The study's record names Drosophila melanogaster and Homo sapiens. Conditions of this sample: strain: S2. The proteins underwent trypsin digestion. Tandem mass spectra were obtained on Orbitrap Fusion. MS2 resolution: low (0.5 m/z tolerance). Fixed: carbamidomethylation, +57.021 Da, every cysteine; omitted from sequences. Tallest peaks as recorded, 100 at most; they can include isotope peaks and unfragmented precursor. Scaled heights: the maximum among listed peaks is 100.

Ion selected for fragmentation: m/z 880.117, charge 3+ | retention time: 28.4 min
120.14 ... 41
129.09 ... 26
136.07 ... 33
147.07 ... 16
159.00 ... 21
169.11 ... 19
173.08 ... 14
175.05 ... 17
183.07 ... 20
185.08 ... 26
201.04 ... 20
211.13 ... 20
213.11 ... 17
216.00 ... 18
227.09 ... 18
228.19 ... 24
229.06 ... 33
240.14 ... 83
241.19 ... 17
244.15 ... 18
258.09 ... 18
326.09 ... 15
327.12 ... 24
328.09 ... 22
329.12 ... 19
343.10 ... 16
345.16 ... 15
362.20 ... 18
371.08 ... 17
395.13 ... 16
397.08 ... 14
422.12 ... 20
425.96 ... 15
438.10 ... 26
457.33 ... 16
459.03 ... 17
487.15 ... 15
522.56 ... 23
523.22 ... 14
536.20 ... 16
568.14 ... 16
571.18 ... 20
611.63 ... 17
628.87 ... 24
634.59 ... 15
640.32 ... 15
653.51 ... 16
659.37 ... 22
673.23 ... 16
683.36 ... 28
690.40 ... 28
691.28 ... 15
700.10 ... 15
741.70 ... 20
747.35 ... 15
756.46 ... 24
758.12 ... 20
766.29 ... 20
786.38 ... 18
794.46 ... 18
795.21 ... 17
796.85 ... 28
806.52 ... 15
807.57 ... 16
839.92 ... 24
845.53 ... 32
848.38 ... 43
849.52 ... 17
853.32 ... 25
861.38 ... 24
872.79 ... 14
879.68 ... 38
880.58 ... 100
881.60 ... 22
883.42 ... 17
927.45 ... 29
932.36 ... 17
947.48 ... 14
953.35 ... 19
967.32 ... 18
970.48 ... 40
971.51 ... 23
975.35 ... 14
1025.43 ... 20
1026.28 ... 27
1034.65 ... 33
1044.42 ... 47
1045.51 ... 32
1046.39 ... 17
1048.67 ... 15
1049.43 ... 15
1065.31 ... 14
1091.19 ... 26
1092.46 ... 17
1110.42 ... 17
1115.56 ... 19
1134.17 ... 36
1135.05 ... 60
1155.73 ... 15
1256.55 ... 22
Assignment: GTVISLQSFLCN[Deamidated]SDAPVGTTQVSKK
Match confidence: 98%
Modifications: deamidation on N12 | Chemical formula: C113H188N30O40S | Monoisotopic mass: 2637.3320 Da | Matched intensity: 35% | Bond coverage: 17 of 24 | Protein's organism: Drosophila melanogaster | Precursor neutral mass: 2637.329 Da
Fragment assignments: 120.14 [F immonium] | 129.09 [y1-H2O+] | 147.07 [y1+] | 159.00 [b2+] | 240.14 [b3-H2O+] | 258.09 [b3+] | 345.16 [y3-NH3+] | 362.20 [y3+] | 371.08 [b4+] | 571.18 [b6+ or y5-H2O+] | 659.37 [y13++] | 690.40 [y6+] | 691.28 [y6+ 13C] | 786.38 [b8+] | 796.85 [y15++] | 848.38 [y8+] | 849.52 [y8+ 13C] | 853.32 [y16++] | 927.45 [y17++] | 947.48 [y9+] | 970.48 [y18++] | 1025.43 [b20++ or y19-H2O++] | 1034.65 [y19++] | 1044.42 [y10+] | 1045.51 [y10+ 13C] | 1091.19 [y20++] | 1115.56 [y11+] | 1135.05 [y21++]